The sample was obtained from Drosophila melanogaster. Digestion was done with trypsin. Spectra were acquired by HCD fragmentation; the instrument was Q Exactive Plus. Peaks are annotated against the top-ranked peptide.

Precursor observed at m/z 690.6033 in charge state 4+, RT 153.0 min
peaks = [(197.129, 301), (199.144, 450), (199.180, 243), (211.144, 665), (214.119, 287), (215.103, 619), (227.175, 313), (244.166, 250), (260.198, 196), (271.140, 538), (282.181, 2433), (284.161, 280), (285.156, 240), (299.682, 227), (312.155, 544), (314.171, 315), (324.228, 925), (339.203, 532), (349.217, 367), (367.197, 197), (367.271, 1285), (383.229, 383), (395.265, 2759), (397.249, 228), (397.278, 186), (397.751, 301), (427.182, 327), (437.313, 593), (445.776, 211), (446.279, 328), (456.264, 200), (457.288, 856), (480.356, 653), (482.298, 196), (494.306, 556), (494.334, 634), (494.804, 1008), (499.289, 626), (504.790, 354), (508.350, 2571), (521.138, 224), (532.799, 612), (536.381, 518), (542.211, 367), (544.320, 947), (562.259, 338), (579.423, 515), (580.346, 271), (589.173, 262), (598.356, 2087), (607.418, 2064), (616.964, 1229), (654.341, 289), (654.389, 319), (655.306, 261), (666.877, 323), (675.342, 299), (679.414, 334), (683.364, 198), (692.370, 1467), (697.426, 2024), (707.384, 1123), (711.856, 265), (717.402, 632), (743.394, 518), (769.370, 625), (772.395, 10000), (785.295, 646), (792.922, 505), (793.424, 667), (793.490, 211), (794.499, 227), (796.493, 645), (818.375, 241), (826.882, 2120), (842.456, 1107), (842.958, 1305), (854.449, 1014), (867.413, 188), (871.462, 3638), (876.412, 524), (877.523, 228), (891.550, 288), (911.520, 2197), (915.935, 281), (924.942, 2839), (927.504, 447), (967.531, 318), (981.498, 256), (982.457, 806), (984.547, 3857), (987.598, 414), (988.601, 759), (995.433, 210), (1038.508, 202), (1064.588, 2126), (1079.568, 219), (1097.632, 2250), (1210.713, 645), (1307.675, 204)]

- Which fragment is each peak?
  457.288 y4, 544.320 y5 +S, 707.384 y6 +Y, 854.449 y7 +F, 967.531 y8 +L, 1064.588 y9 +P, 532.799 y9^2, 1307.675 y11 +NE, 654.341 y11^2, 711.856 y12^2 +D, 769.370 y13^2 +D, 826.882 y14^2 +D, 876.412 y15^2 +V, 924.942 y16^2 +P, 616.964 y16^3, 982.457 y17^2 +D, 655.306 y17^3, 499.289 b5, 598.356 b6 +V, 299.682 b6^2, 697.426 b7 +V, 349.217 b7^2, 796.493 b8 +V, 911.520 b9 +D, 456.264 b9^2, 504.790 b10^2 +P, 818.375 y14-17^2, 867.413 y15-18^2, 915.935 y16-18^2, 580.346 b6-18, 679.414 b7-18, 284.161 internal PSV, 312.155 internal VDP, 314.171 internal VVD, 383.229 internal PSVV, 397.278 internal VVVV, 427.182 internal DPVD, 482.298 internal PSVVV, 542.211 internal PVDDD

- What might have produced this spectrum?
  KSPSVVVVDPVDDDNEPLFYSPGKR, confident, 99%
Likely co-fragmented peptide: APIIIVPIGSQDR [z=2] - 282.181 b3, 395.265 b4, 508.350 b5, 562.259 y5, 607.418 b6, 675.342 y6, 772.395 y7, 871.462 y8, 984.547 y9, 1097.632 y10, 1210.713 y11